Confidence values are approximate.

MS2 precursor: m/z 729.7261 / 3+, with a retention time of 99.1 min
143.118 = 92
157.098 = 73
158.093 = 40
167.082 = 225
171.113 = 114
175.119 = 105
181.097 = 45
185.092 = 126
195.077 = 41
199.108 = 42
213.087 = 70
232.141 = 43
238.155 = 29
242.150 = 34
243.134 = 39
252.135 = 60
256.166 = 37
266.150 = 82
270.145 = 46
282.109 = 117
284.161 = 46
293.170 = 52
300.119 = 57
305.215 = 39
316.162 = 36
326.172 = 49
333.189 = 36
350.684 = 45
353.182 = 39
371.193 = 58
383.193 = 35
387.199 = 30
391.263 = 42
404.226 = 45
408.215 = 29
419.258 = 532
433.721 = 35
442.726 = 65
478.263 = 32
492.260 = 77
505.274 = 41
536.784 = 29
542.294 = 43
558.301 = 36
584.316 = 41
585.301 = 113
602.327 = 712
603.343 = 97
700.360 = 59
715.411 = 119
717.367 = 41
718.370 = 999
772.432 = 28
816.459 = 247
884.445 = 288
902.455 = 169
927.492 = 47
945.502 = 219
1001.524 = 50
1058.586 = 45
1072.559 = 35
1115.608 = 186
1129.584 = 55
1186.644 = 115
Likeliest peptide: [+304.2071]-NPSDPSVAGLETIPTATGR
How sure: confident
PTMs: a TMTpro tag on the N-terminus
Molecular formula: C87[13C]7H156N24[15N]2O33
Matched intensity: 89%
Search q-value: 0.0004
Precursor neutral mass: 2186.156 Da
Ions assigned:
143.12	int. VA-28
157.10	int. PS-28
158.09	y1-17
167.08	int. PS-18
171.11	int. VA
175.12	y1
181.10	int. PT-18
185.09	int. PS
199.11	int. PT
213.09	int. DP
232.14	y2
242.15	int. AGL
243.13	int. LE
252.14	int. PTA-18
266.15	int. PSV-18
270.15	int. PTA
282.11	int. PSD-18
284.16	int. PSV
300.12	int. PSD
305.22	tag ion
316.16	y3-17
333.19	y3
371.19	int. AGLE
387.20	y4-17
391.26	a1
404.23	y4
419.26	b1
505.27	y5
584.32	y6-18
585.30	y6-17
602.33	y6
603.34	b3
700.36	b4-18
715.41	y7
718.37	b4
816.46	y8
884.45	b6-18
902.46	b6
927.49	y9-18
945.50	y9
1001.52	b7
1058.59	y10
1072.56	b8
1115.61	y11
1129.58	b9
1186.64	y12

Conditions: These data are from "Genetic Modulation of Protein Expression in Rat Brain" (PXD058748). The sample analysed here came from Rattus norvegicus. Experimental condition: material: whole brain. Protein digestion was performed with trypsin. Fragment spectra were generated by HCD and measured on Orbitrap Fusion.